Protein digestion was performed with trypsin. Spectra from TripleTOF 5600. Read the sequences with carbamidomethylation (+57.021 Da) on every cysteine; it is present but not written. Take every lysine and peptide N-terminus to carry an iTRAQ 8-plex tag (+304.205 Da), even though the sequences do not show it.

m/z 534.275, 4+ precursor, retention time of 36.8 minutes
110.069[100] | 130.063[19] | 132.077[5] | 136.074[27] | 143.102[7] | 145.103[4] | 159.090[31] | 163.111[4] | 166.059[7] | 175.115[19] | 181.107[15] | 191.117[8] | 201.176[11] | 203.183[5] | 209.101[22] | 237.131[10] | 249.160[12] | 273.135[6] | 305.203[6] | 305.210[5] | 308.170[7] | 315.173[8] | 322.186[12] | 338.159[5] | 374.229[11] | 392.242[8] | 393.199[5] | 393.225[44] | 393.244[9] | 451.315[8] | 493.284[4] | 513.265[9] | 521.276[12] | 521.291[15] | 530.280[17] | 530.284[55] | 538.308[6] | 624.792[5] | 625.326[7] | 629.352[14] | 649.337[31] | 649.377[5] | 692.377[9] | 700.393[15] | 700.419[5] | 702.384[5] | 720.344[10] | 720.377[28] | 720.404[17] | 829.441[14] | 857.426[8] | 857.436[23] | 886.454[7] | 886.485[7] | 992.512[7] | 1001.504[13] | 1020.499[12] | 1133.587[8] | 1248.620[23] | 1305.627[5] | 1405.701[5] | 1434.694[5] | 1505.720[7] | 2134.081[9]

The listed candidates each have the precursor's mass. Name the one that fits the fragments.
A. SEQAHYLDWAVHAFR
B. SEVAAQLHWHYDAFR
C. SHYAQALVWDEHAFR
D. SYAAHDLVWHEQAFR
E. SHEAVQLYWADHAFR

Choice A (SEQAHYLDWAVHAFR).

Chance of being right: 99%
Annotation: {"110.069": "imm. H", "136.074": "imm. Y", "159.090": "imm. W", "181.107": "internal-AH-CO", "209.101": "internal-AH", "305.210": "cleaved tag", "308.170": "internal-AVH", "315.173": "y5++", "322.186": "y2", "392.242": "b1", "393.225": "y3", "493.284": "a2", "513.265": "y4-NH3", "521.291": "b2", "530.284": "y4", "629.352": "y5", "649.337": "b3", "700.393": "y6", "702.384": "b4-H2O", "720.377": "b4", "829.441": "a5", "857.436": "b5", "886.454": "y7", "992.512": "a6", "1001.504": "y8", "1020.499": "b6", "1133.587": "b7", "1248.620": "b8", "1434.694": "b9", "1505.720": "b10", "2134.081": "precursor"}